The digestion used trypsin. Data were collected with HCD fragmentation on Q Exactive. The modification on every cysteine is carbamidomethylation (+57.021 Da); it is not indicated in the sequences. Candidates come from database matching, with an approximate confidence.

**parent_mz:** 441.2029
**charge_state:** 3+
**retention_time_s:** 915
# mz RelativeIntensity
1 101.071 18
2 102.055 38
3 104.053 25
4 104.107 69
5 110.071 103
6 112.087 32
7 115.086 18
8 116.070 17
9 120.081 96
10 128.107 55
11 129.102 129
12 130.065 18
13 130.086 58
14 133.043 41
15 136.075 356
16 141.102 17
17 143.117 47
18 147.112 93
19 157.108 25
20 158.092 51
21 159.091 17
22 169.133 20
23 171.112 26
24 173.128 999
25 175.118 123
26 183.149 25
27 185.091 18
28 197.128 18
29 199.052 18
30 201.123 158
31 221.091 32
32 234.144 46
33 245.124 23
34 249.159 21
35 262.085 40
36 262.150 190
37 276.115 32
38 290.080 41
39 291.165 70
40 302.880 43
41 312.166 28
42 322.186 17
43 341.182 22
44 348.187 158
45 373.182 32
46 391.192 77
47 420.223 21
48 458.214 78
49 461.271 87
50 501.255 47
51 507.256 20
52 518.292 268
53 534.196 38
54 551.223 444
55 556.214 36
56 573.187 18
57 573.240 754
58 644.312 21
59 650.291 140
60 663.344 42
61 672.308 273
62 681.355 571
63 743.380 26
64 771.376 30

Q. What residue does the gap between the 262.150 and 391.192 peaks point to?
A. The observed gap, 129.042, agrees with the residue mass of glutamate (E), 129.043.

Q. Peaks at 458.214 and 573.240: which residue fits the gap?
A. The distance between the peaks is 115.026, which fits the residue mass of aspartate (D), 115.027.

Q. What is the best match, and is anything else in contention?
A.
- RWDDVVCESR (firm, 99%)

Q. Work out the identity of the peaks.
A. [(573.240, "b4"), (551.223, "y4"), (672.308, "b5"), (262.150, "y2"), (650.291, "y5"), (175.118, "y1"), (458.214, "b3"), (391.192, "y3"), (158.092, "y1-NH3"), (133.043, "Imm-C(cam)"), (102.055, "Imm-E"), (534.196, "y4-NH3"), (556.214, "b4-NH3"), (112.087, "Imm-R-NH3"), (373.182, "y3-H2O"), (276.115, "y4++"), (771.376, "b6"), (743.380, "a6"), (157.108, "y1-H2O"), (245.124, "y2-NH3"), (644.312, "a5"), (159.091, "Imm-W")]
Further peaks fit a co-eluting peptide: SLYGLGGSK (2+, m/z 441.24): y1 147.112, b2 201.123, y2 234.144, y3 291.165, y4 348.187, y5 461.271, y6 518.292, y7 681.355